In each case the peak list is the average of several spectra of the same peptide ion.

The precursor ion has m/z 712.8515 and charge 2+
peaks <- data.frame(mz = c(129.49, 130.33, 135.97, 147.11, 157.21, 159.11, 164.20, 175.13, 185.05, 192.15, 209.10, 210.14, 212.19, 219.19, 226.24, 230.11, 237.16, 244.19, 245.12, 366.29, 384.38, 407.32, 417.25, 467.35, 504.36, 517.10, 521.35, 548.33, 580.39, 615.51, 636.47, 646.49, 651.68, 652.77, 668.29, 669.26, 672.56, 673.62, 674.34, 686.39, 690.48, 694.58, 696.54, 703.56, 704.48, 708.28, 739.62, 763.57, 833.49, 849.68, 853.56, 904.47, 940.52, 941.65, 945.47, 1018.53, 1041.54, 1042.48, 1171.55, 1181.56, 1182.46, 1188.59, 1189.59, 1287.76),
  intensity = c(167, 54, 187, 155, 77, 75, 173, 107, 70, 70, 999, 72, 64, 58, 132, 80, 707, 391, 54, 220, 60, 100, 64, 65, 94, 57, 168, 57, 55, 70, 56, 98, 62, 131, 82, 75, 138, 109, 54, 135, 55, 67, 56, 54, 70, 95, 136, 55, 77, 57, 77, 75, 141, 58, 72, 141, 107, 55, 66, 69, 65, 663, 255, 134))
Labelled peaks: y1 (147.11), a2 (209.10), b2-H2O (219.19), y2-H2O (226.24), b2 (237.16), y2 (244.19), b3-H2O (366.29), b3 (384.38), y3 (407.32), b4-H2O (467.35), y4-NH3 (504.36), y4 (521.35), b6-H2O (668.29), b6 (686.39), y6 (739.62), b7 (833.49), y7 (853.56), b8 (904.47), y8 (940.52), y8+i (941.65), b9 (1018.53), y9 (1041.54), y9+i (1042.48), y10-NH3 (1171.55), b10 (1181.56), b10+i (1182.46), y10 (1188.59), y10+i (1189.59), y11 (1287.76)
Proposed sequence: HVFTSNFANYPK 99%
Elemental formula: C67H93N17O18; Explained intensity: 66%

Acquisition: Species of origin: Zea mays. For these spectra the fragmentation method was HCD. Expect fragment mass errors of up to 0.5 m/z.